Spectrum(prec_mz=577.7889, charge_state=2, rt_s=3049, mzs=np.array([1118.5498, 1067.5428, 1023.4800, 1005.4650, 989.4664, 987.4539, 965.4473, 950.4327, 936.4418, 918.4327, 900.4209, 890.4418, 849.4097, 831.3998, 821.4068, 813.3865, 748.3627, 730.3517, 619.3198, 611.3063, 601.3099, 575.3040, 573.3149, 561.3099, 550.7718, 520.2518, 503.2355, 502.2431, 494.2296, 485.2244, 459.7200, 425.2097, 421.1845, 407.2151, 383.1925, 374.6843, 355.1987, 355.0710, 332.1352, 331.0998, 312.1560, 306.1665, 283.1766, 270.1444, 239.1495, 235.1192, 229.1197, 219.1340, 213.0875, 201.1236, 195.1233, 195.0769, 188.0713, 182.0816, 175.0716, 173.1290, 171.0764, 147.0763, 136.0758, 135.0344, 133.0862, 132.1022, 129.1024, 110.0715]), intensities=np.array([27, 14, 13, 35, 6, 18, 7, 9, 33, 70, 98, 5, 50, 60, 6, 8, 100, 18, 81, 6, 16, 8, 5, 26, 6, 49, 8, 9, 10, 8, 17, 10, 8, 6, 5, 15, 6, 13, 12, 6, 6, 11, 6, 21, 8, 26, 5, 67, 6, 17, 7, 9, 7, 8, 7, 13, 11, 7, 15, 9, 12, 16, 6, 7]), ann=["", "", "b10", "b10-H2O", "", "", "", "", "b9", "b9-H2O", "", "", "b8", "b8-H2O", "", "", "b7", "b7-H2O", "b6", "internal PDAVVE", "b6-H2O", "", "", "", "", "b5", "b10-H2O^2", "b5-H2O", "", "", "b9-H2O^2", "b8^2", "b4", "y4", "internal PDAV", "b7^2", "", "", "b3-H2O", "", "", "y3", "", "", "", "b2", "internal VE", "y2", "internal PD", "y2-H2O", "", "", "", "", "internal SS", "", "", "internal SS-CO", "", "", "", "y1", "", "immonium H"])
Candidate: HPDAVVETSSL
Probability: 0.99
Chemical formula: C49H79N13O19; Theoretical neutral mass: 1153.5615 Da; Error: +1.5 ppm; Intensity explained: 65%; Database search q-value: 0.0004

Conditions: The analysed material came from Homo sapiens. The samples were not digested with a protease. Data were collected on Orbitrap Ascend.